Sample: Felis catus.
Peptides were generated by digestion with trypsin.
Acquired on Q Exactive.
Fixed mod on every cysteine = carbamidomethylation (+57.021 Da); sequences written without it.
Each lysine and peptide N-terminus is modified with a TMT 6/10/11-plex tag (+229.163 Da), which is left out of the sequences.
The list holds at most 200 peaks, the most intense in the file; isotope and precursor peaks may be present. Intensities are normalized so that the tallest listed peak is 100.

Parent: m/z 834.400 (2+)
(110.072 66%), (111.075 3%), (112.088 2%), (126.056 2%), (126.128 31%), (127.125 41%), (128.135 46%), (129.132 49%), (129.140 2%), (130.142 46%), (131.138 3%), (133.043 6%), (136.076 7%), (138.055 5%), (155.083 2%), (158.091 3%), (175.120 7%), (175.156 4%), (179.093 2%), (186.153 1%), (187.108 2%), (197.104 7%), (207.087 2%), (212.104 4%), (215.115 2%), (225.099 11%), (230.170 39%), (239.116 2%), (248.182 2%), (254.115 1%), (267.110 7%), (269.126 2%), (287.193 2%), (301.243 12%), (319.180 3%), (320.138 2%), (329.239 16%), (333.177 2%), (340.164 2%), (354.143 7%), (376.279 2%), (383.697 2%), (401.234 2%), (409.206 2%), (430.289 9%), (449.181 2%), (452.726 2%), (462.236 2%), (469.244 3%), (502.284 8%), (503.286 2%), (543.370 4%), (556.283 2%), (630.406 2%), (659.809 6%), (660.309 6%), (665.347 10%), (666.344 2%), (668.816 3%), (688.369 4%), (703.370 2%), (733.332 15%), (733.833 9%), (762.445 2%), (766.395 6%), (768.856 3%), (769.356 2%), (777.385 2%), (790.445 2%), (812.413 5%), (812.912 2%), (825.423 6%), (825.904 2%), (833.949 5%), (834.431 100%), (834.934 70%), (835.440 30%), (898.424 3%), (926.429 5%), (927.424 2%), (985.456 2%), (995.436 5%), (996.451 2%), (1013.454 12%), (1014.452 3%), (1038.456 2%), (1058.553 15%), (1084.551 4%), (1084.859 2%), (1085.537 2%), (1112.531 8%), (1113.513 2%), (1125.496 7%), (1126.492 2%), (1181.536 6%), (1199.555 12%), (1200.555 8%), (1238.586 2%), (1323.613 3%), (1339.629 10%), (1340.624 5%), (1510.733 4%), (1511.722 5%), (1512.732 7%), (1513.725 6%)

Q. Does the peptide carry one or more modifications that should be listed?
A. No modification to report.

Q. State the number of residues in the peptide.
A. 13 residues in total.

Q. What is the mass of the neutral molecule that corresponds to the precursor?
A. In daltons, 1666.785, from (m/z − 1.00728) × 2.

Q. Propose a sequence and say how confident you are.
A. GNTYTCSVSHEAL (99%)

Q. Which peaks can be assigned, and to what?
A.
110.072	Imm-H
111.075	Imm-H iso1
126.128	tag reporter
127.125	tag reporter
128.135	tag reporter
129.132	tag reporter
129.140	tag reporter
130.142	tag reporter
131.138	tag reporter
133.043	Imm-C(cam)
136.076	Imm-Y
230.170	cleaved tag
287.193	b1
354.143	internal SHE
401.234	b2
469.244	y4
502.284	b3
503.286	b3 iso1
556.283	y5
659.809	b10-H2O^2
660.309	b10-H2O^2 iso1
665.347	b4
668.816	b10^2
733.332	b11^2
733.833	b11^2 iso1
766.395	b5
768.856	b12^2
769.356	b12^2 iso1
926.429	b6
927.424	b6 iso1
985.456	y9-H2O
995.436	b7-H2O
1013.454	b7
1014.452	b7 iso1
1112.531	b8
1181.536	b9-H2O
1199.555	b9
1200.555	b9 iso1

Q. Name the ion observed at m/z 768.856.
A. The peak at m/z 768.856 is the ion b12^2, which here means the first 12 residues (GNTYTCSVSHEA), charge 2+.